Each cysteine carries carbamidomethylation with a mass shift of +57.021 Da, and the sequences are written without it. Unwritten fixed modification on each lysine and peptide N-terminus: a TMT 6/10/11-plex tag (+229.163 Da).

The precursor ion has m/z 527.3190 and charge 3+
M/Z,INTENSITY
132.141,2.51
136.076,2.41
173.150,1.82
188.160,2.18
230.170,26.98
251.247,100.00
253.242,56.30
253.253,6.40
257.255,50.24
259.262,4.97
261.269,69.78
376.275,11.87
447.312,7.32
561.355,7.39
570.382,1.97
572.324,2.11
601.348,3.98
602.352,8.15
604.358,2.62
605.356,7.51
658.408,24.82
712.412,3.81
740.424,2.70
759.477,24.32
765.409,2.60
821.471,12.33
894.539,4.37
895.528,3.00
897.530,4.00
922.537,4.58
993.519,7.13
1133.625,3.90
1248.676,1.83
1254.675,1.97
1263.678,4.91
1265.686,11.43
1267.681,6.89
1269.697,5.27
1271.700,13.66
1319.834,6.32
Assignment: KGDYPNAK
Confidence: 99%
Could also be: none
Mods: only the fixed ones | Mass error: +0.8 ppm | Matched intensity: 26% | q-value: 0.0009 | Source protein: Stress-induced-phosphoprotein 1 (MGAL_10B006565, A0A8B6HJH3) | Organism: Mytilus galloprovincialis
Fragment ions: 230.170 -> tag ion | 658.408 -> y4 | 759.477 -> b3 | 821.471 -> y5 | 376.275 -> y1 | 561.355 -> y3 | 447.312 -> y2 | 993.519 -> y7 | 922.537 -> b4 | 894.539 -> a4 | 1133.625 -> b6 | 136.076 -> immonium Y

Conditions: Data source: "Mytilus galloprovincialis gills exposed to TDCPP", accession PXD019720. This one is from Mytilus galloprovincialis. Mediterranean mussels were exposed for 7 and 28 days to seawater (control), an acetone solvent control, or 10 µg/L of the flame retardant TDCPP, and their gill proteomes were compared. Gill protein pools from the six treatments were labelled with TMT 6-plex, with one pool per treatment in each of three multiplexed experiments. Each experiment was split into eight high-pH reversed-phase fractions. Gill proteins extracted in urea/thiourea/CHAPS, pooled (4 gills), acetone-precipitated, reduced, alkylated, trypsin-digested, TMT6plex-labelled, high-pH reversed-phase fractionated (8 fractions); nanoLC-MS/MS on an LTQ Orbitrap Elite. Recorded for this sample: run type: fraction series; material: gills; mixed conditions: control, solvent control (acetone) and TDCPP 10 µg/L at 7 and 28 days; extract: high pH reversed-phase peptide fraction; fraction: fraction 5. The proteins underwent trypsin digestion. MS instrument: LTQ Orbitrap Elite.